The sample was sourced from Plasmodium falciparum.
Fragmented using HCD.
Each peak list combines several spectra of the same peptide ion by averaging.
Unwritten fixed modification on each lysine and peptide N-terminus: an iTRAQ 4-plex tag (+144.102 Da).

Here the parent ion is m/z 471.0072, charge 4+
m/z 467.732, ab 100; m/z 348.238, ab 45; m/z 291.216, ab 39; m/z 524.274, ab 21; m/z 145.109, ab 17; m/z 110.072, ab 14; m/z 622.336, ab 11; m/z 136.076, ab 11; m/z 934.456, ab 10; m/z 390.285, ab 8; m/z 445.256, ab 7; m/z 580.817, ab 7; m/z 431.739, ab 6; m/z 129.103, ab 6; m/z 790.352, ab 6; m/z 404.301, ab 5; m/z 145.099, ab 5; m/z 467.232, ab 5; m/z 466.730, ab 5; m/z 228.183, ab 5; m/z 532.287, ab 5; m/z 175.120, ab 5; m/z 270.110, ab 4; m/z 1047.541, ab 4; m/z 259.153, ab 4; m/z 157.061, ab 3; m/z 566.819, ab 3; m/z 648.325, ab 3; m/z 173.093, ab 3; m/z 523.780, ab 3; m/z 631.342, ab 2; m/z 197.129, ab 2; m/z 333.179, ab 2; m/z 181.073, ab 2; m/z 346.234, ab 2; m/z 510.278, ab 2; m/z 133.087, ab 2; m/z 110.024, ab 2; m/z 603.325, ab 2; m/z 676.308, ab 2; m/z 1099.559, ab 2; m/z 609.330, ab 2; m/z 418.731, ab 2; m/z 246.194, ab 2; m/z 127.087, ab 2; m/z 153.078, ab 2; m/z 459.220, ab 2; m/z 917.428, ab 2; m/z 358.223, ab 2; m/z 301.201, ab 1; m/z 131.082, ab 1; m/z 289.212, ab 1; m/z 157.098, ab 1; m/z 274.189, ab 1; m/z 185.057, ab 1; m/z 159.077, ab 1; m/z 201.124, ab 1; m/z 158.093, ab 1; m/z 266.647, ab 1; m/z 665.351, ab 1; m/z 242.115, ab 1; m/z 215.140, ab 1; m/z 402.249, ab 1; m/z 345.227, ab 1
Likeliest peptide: NSYRPGDIITASNGK, secure, 99%
Mods: only the fixed ones; Chemical formula: C75[13C]6H133N23[15N]2O26; Calculated mass: 1879.9996 Da; Organism: Plasmodium falciparum; Order not fixed by the main ion series: S2-R4, P5-D7, A11-N13
Peak identities:
467.732	b7++
348.238	y2
291.216	y1
524.274	b8++
145.109	tag ion
622.336	b10-H2O++
136.076	imm. Y
934.456	b7
445.256	y3-NH3
580.817	b9++
145.099	int. TA-CO
532.287	y4-NH3
270.110	int. PGD
1047.541	b8
259.153	b1
648.325	b4-NH3
173.093	int. TA
631.342	b10++
197.129	int. IT-H2O
333.179	b4++
603.325	y5-NH3
459.220	b7-NH3++
917.428	b7-NH3
131.082	int. AS-CO
274.189	y1-NH3
159.077	int. AS
266.647	y4-NH3++
665.351	b4
215.140	int. IT